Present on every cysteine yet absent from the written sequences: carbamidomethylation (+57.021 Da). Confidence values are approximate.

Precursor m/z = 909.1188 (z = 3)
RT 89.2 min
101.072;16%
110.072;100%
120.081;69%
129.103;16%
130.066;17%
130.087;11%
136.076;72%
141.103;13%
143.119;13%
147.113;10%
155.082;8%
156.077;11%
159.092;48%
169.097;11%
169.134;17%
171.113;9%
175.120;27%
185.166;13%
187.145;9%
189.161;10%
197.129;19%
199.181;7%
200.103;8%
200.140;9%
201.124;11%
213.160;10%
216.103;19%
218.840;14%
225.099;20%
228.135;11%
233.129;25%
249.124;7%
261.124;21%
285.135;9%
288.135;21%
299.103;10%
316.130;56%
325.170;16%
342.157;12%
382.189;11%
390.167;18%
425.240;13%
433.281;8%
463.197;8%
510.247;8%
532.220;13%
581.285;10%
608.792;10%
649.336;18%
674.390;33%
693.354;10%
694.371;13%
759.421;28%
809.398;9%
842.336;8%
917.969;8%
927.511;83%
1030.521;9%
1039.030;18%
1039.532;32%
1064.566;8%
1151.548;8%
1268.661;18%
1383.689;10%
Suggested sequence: WEFSVPFHQALN(deam)GFHPAPLCTIR (90%)
Modifications: deamidation on N12 | Share of listed intensity explained: 57% | Precursor neutral mass: 2724.335 Da
Annotated peaks:
- imm. Q, 101.072
- imm. H, 110.072
- imm. F, 120.081
- internal PA-CO, 141.103
- imm. W, 159.092
- internal PA, 169.097
- internal VP-CO, 169.134
- y1, 175.120
- internal VP, 197.129
- internal QA, 200.103
- internal FH, 285.135
- a2, 288.135
- b2, 316.130
- internal GFH, 342.157
- internal PFH, 382.189
- b3, 463.197
- internal PFHQ, 510.247
- b4-H2O, 532.220
- internal PFHQA, 581.285
- internal PFHQAL, 694.371
- y6, 759.421
- y8, 927.511
- y18-NH3 2+, 1030.521
- y18 2+, 1039.030
- y18 2+ iso1, 1039.532
- y9, 1064.566
- y11, 1268.661
- y12, 1383.689

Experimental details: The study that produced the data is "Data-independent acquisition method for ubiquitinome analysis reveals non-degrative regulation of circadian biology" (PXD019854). The material is from Homo sapiens. Sample conditions: strain: U2OS; material: cells; treatment: MG132 (proteasome inhibitor); dose: 10 µM; time: 4 h; medium: DMEM with 10% fetal bovine serum; extract: diGly (K-ε-GG) antibody enrichment; fraction: pool P1. The proteins underwent trypsin digestion. Acquisition details: instrument Q Exactive, fragmentation HCD.